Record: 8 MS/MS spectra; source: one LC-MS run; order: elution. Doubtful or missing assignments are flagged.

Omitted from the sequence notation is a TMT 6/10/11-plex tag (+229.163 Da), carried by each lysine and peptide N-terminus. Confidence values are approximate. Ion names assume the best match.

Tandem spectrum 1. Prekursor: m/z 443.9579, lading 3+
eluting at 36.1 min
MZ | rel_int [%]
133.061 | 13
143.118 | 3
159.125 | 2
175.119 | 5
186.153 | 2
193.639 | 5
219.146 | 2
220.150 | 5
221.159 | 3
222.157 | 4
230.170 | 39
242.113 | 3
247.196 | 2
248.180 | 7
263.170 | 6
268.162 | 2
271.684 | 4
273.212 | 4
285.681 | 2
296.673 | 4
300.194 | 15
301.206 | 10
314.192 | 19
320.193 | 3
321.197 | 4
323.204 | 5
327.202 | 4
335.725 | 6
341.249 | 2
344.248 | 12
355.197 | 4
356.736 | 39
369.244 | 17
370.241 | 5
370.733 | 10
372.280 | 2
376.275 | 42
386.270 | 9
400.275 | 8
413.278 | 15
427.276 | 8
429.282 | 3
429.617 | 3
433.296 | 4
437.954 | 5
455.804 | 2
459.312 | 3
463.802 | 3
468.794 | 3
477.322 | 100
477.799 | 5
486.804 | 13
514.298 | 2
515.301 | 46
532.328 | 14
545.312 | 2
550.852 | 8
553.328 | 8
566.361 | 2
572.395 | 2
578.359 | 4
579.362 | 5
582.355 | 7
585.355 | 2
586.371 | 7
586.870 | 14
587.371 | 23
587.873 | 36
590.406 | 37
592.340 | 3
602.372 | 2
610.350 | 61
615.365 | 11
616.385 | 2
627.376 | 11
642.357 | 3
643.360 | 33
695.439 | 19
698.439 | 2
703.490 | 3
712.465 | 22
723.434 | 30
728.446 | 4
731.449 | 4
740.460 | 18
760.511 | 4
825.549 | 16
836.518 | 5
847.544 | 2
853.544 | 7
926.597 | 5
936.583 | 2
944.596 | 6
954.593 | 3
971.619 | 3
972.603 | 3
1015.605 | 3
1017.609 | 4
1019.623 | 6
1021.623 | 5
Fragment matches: 376.275 y1 +K, 477.322 y2 +T, 590.406 y3 +L, 703.490 y4 +L, 627.376 b3 +LFH, 314.192 b3^2, 740.460 b4 +L, 370.733 b4^2, 853.544 b5 +L, 427.276 b5^2, 954.593 b6 +T, 477.799 b6^2, 459.312 y2-18, 572.395 y3-18, 936.583 b6-18, 468.794 b6-18^2, 712.465 a4, 825.549 a5, 926.597 a6, 437.954 parent-18^3, 230.170 whole tag
Match: LFHLLTK
Conf.: 25%
Alternatives: -

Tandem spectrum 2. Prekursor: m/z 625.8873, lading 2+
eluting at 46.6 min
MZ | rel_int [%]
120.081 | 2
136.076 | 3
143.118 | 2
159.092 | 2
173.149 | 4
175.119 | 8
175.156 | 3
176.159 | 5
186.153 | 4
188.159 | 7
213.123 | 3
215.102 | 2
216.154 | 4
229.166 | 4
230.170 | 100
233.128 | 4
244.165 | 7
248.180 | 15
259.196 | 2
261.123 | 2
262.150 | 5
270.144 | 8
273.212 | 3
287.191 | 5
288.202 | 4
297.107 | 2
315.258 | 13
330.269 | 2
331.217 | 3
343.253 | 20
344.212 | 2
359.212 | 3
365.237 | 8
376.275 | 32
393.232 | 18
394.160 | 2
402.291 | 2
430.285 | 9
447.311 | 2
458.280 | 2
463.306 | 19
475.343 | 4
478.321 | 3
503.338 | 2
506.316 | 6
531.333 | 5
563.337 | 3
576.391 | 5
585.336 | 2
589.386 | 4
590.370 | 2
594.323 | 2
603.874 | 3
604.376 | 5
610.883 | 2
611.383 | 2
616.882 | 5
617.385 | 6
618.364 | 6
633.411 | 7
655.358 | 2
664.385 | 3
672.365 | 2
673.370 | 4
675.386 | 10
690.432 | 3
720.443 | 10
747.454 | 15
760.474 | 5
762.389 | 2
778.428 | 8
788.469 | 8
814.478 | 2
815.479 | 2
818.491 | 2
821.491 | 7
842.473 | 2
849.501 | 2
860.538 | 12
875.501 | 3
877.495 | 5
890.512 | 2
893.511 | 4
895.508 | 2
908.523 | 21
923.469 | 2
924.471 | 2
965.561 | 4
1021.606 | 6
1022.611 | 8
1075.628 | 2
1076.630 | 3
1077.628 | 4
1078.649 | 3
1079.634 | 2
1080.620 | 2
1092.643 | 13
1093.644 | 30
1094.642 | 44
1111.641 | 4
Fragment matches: 376.275 y1 +K, 463.306 y2 +S, 576.391 y3 +I, 633.411 y4 +G, 720.443 y5 +S, 821.491 y6 +T, 908.523 y7 +S, 343.253 b1 +L, 430.285 b2 +S, 531.333 b3 +T, 618.364 b4 +S, 675.386 b5 +G, 788.469 b6 +I, 875.501 b7 +S, 890.512 y7-18, 315.258 a1, 402.291 a2, 503.338 a3, 590.370 a4, 760.474 a6, 616.882 parent-18^2, 230.170 whole tag, 617.385 parent-18^2 13C
Match: LSTSGISK
Conf.: 98%
Alternatives: -
Mods: only the fixed ones | Backbone bonds with an ion: 7 of 7 | Stretches of unproven order: none
Likely also present: YIGTNVK [z=2] - 475.343 y2, 506.316 b2, 563.337 b3, 589.386 y3, 664.385 b4, 690.432 y4, 747.454 y5, 778.428 b5, 860.538 y6, 877.495 b6

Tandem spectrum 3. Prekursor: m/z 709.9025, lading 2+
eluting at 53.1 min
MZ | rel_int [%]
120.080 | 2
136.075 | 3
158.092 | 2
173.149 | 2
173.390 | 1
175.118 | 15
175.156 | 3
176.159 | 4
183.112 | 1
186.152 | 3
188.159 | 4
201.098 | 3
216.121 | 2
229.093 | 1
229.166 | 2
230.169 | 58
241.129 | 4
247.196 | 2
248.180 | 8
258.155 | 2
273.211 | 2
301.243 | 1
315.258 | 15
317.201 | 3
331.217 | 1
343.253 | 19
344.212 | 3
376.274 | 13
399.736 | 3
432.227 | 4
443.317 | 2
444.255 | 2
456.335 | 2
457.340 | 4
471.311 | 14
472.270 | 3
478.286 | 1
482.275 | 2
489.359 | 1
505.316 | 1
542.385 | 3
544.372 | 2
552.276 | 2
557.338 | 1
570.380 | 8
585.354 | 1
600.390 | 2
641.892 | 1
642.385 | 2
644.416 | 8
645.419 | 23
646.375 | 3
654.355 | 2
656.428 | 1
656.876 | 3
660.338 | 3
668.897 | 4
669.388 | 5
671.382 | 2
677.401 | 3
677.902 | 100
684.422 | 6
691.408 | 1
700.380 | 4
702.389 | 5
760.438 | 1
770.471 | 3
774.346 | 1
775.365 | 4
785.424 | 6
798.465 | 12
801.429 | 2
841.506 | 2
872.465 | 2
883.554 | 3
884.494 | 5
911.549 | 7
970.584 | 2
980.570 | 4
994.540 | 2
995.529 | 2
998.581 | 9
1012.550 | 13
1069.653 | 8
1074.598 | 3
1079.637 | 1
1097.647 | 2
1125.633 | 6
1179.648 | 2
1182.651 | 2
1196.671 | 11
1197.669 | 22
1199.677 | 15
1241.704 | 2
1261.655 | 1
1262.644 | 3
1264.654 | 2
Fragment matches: 175.118 y1 +R, 343.253 b1 +I, 471.311 b2 +Q, 570.380 b3 +V, 684.422 b4 +N, 798.465 b5 +N, 911.549 b6 +L, 998.581 b7 +S, 1097.647 b8 +V, 158.092 y1-17, 258.155 y2-64, 444.255 y4-64, 557.338 y5-64, 671.382 y6-64, 785.424 y7-64, 884.494 y8-64, 1012.550 y9-64, 980.570 b7-18, 1079.637 b8-18, 315.258 a1, 443.317 a2, 542.385 a3, 656.428 a4, 770.471 a5, 883.554 a6, 970.584 a7, 1069.653 a8, 677.902 parent-64^2, 230.169 whole tag
Match: IQVNNLSVM[+15.9949]R
Conf.: 95%
Alternatives: -
Mods: oxidation on M9 | Backbone bonds with an ion: 9 of 9 | Stretches of unproven order: none

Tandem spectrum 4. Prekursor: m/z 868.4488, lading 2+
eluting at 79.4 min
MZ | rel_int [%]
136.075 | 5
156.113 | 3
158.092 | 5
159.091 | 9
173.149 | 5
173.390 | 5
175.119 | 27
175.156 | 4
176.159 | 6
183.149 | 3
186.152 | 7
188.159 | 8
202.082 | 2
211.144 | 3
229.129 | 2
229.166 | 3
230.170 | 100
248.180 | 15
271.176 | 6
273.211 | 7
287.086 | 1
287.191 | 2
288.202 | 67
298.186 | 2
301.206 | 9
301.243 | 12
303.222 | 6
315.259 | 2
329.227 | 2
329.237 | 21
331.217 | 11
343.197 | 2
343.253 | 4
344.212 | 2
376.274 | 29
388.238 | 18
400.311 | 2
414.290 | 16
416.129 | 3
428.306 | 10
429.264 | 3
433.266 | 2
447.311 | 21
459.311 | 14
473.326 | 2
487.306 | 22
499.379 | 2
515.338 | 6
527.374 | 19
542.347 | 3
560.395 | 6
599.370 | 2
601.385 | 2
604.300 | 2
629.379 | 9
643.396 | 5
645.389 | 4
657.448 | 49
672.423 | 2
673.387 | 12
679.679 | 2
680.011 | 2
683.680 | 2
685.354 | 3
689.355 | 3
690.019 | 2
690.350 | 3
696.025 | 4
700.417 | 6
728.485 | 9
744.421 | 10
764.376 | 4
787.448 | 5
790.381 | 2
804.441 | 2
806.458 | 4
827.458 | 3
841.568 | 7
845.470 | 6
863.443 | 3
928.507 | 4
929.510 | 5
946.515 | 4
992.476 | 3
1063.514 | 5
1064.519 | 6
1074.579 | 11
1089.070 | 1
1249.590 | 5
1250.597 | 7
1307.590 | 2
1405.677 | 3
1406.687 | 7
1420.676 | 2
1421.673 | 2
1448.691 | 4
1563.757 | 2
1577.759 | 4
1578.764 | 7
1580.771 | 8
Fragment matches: 175.119 y1 +R, 288.202 y2 +I, 604.300 y5 +NSD, 790.381 y6 +W, 992.476 y8 +TT, 1063.514 y9 +A, 1249.590 y10 +W, 1405.677 y12 +GV, 331.217 b1 +T, 388.238 b2 +G, 487.306 b3 +V, 673.387 b4 +W, 744.421 b5 +A, 845.470 b6 +T, 946.515 b7 +T, 1448.691 b11, 158.092 y1-17, 271.176 y2-17, 827.458 b6-18, 928.507 b7-18, 303.222 a1, 459.311 a3, 645.389 a4, 159.091 imm(W), 230.170 whole tag, 929.510 b7-18 13C, 1064.519 y9 13C
Match: TGVWATTWNSDIR
Conf.: 99%
Alternatives: -
Mods: only the fixed ones | Backbone bonds with an ion: 10 of 12 | Stretches of unproven order: N9-D11

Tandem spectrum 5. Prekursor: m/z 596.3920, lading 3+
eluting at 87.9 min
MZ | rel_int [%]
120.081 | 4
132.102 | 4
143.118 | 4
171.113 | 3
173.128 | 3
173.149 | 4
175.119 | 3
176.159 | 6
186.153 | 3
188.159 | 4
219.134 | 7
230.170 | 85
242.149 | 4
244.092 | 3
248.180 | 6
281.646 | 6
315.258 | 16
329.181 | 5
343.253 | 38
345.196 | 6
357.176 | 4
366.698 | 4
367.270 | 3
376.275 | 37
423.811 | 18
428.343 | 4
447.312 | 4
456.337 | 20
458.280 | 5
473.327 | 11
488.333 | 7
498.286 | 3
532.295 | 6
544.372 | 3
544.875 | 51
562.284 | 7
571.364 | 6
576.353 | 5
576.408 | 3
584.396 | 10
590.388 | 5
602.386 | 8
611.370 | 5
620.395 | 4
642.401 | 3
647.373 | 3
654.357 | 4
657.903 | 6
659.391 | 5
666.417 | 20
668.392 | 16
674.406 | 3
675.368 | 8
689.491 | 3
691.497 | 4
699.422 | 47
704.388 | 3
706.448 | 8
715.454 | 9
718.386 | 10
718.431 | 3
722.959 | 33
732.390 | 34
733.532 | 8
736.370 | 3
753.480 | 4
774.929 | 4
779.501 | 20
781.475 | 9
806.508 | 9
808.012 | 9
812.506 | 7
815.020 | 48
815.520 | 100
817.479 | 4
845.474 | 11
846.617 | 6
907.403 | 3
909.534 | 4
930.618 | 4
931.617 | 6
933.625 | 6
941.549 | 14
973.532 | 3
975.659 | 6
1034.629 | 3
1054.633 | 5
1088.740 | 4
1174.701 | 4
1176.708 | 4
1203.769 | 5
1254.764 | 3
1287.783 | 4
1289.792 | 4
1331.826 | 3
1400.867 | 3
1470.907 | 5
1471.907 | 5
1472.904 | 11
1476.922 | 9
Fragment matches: 376.275 y1 +K, 846.617 y3 +KI, 423.811 y3^2, 975.659 y4 +E, 488.333 y4^2, 1088.740 y5 +I, 544.875 y5^2, 1331.826 y7 +DQ, 666.417 y7^2, 722.959 y8^2 +L, 343.253 b1 +L, 456.337 b2 +L, 571.364 b3 +D, 699.422 b4 +Q, 812.506 b5 +I, 941.549 b6 +E, 706.448 b8^2 +KI, 657.903 y7-17^2, 315.258 a1, 428.343 a2, 590.388 parent-18^3, 357.176 int. LDQ, 230.170 whole tag
Match: LLDQIEKIK
Conf.: 60%
Alternatives: -

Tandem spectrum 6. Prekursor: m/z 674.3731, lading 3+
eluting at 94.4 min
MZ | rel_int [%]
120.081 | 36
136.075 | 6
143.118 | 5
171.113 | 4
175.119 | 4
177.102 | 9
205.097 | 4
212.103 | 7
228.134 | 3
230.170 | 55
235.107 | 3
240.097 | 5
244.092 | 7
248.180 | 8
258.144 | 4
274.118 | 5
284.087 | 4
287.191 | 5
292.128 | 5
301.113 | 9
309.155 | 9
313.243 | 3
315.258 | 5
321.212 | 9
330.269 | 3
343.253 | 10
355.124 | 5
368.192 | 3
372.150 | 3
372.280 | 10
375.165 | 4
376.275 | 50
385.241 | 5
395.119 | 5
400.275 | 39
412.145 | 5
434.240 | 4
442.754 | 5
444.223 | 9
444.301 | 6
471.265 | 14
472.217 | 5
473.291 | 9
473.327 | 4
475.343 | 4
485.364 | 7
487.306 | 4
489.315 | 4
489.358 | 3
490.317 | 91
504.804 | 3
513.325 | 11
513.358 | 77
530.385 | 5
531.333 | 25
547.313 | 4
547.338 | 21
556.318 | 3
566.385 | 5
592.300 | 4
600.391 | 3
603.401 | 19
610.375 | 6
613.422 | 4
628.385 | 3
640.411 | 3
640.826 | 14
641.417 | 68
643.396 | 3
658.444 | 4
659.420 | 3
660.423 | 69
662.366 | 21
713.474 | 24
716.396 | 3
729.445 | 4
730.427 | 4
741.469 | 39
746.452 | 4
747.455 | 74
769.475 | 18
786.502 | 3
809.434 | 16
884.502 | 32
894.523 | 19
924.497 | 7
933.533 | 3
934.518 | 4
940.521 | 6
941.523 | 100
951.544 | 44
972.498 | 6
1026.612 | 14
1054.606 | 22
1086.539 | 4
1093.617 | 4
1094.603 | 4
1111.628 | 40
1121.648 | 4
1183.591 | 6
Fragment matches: 376.275 y1 +K, 490.317 y2 +N, 547.338 y3 +G, 662.366 y4 +D, 809.434 y5 +F, 972.498 y6 +Y, 1086.539 y7 +N, 1183.591 y8 +P, 592.300 y8^2, 640.826 y9^2 +P, 343.253 b1 +L, 444.301 b2 +T, 531.333 b3 +S, 628.385 b4 +P, 741.469 b5 +I, 473.291 y2-17, 513.325 b3-18, 610.375 b4-18, 315.258 a1, 600.391 a4, 713.474 a5, 309.155 int. PPN, 375.165 int. PNY, 472.217 int. PPNY, 120.081 imm(F), 136.075 imm(Y), 230.170 whole tag
Match: LTSPIPPNYFDGNK
Conf.: 99%
Alternatives: -
Mods: only the fixed ones | Backbone bonds with an ion: 13 of 13 | Stretches of unproven order: none

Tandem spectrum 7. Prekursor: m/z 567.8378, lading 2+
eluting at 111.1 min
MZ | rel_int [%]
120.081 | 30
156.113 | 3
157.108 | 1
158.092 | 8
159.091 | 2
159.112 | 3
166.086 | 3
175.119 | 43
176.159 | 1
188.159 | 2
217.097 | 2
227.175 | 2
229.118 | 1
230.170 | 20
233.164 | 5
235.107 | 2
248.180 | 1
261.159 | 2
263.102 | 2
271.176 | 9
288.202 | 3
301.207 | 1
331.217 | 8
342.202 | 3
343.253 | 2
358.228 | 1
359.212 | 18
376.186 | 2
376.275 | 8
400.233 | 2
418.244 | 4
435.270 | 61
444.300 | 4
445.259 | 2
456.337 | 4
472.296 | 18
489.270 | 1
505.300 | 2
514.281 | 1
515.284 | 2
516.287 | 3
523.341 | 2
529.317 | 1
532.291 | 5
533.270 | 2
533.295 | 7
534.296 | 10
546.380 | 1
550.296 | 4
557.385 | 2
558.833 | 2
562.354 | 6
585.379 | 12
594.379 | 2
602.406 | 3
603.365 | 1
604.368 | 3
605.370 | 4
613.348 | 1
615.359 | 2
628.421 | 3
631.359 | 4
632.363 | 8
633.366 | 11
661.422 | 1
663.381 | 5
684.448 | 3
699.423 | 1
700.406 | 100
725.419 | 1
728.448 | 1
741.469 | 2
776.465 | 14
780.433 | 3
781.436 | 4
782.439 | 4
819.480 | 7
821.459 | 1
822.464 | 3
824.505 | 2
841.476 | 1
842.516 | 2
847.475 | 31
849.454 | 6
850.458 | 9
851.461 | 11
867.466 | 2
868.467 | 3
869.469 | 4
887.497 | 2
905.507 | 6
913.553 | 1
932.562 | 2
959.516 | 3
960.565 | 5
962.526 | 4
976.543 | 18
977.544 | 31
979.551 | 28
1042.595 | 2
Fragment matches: 175.119 y1 +R, 288.202 y2 +I, 435.270 y3 +F, 550.296 y4 +D, 663.381 y5 +I, 776.465 y6 +L, 359.212 b1 +E, 472.296 b2 +L, 585.379 b3 +I, 700.406 b4 +D, 847.475 b5 +F, 960.565 b6 +I, 157.108 y1-18, 158.092 y1-17, 271.176 y2-17, 418.244 y3-17, 532.291 y4-18, 533.270 y4-17, 331.217 a1, 444.300 a2, 557.385 a3, 819.480 a5, 932.562 a6, 558.833 parent-18^2, 227.175 int. LI, 229.118 int. ID, 233.164 int. FI-28, 235.107 int. DF-28, 261.159 int. FI, 263.102 int. DF, 342.202 int. LID, 376.186 int. IDF, 489.270 int. LIDF, 120.081 imm(F), 230.170 whole tag
Match: ELIDFIR
Conf.: 60%
Alternatives: ELLDFLR (30%)
The I/L forms fit the peaks equally well.
Likely also present: LLIDGTAEVWK [z=3] - 376.275 y1, 456.337 b2, 562.354 y2, 661.422 y3, 684.448 b4, 741.469 b5, 842.516 b6, 913.553 b7, 1042.595 b8

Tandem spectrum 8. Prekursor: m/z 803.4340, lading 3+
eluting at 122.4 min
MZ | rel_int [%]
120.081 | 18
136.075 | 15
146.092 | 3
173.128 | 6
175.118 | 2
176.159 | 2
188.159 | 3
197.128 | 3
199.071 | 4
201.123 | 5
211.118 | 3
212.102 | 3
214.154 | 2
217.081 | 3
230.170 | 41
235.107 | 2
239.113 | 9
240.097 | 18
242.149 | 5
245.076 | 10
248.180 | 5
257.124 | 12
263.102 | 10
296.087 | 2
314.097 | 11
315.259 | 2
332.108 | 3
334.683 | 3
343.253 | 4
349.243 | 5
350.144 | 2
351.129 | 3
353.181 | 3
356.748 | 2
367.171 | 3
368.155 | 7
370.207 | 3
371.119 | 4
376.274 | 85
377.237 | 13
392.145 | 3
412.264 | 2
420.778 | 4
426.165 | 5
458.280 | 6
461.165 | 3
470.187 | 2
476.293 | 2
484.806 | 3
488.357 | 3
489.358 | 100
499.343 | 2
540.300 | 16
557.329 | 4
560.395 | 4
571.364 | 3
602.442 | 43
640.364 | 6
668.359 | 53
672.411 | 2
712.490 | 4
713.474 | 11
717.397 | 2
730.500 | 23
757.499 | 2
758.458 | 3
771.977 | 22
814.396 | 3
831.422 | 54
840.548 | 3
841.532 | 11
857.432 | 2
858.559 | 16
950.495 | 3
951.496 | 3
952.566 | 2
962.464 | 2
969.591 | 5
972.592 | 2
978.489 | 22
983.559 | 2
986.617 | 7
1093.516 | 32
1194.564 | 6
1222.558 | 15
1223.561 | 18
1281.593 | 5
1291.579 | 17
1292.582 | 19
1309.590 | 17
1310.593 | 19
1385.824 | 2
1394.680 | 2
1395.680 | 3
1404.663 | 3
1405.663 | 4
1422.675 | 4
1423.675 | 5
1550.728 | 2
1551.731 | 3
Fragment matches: 376.274 y1 +K, 489.358 y2 +I, 602.442 y3 +I, 730.500 y4 +Q, 858.559 y5 +Q, 986.617 y6 +Q, 377.237 b1 +F, 540.300 b2 +Y, 668.359 b3 +Q, 831.422 b4 +Y, 978.489 b5 +F, 1093.516 b6 +D, 1222.558 b7 +E, 1309.590 b8 +S, 1422.675 b9 +L, 1550.728 b10 +Q, 712.490 y4-18, 713.474 y4-17, 841.532 y5-17, 969.591 y6-17, 814.396 b4-17, 1291.579 b8-18, 1404.663 b9-18, 349.243 a1, 640.364 a3, 950.495 a5, 1194.564 a7, 1281.593 a8, 1394.680 a9, 173.128 int. SL-28, 199.071 int. ES-18, 201.123 int. SL, 214.154 int. LQ-28, 217.081 int. ES, 235.107 int. FD-28, 242.149 int. LQ, 245.076 int. DE, 257.124 int. QQ, 263.102 int. FD, 314.097 int. DES-18, 332.108 int. DES, 370.207 int. LQQ, 392.145 int. FDE, 426.165 int. YFD, 120.081 imm(F), 136.075 imm(Y), 230.170 whole tag, 951.496 a5 13C, 1223.561 b7 13C, 1292.582 b8-18 13C, 1310.593 b8 13C, 1395.680 a9 13C, 1405.663 b9-18 13C, 1423.675 b9 13C, 1551.731 b10 13C
Match: FYQYFDESLQQQIIK
Conf.: 99%
Alternatives: -
Mods: only the fixed ones | Backbone bonds with an ion: 14 of 14 | Stretches of unproven order: none

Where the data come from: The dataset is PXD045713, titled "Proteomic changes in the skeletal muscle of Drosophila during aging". Organism of origin: Drosophila melanogaster. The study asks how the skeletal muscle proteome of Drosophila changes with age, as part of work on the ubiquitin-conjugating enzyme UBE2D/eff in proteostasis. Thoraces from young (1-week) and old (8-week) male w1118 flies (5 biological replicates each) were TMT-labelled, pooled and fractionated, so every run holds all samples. Peptides were produced with trypsin as the protease. The instrument in this experiment was Orbitrap Fusion; ions were fragmented by HCD.